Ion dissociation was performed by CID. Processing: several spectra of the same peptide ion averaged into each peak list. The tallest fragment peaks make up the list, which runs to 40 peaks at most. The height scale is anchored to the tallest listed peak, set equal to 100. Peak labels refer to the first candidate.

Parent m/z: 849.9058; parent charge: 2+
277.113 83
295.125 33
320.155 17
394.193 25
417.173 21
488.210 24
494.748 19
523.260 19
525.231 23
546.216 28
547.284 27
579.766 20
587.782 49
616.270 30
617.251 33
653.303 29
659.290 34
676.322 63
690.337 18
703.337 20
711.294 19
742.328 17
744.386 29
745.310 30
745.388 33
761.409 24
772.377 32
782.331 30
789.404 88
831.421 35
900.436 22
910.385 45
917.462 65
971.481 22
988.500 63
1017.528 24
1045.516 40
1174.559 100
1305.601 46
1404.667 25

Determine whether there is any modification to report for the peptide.
No, none to report.

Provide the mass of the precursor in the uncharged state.
1697.797 Da, which is the difference m/z − 1.00728 multiplied by 2.

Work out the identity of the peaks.
mz,ion
295.13,y2 +EF
394.19,y3 +V
525.23,y4 +M
711.29,y6 +GE
782.33,y7 +A
910.39,y8 +Q
320.16,b3 +VYG
547.28,b5 +LN
676.32,b6 +E
789.40,b7 +I
917.46,b8 +Q
988.50,b9 +A
1045.52,b10 +G
1174.56,b11 +E
1305.60,b12 +M
1404.67,b13 +V
277.11,y2-H2O
659.29,b6-NH3
772.38,b7-NH3
900.44,b8-NH3
971.48,b9-NH3
761.41,a7
1017.53,a10
417.17,internal-GEMV

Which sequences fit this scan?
{"VYGLNEIQAGEMVEF": "99%"}

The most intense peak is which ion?
m/z 1174.559 is due to b11, that is, the first 11 residues (VYGLNEIQAGE), charge 1+.

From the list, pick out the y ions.
y2, y3, y4, y6, y7 and y8.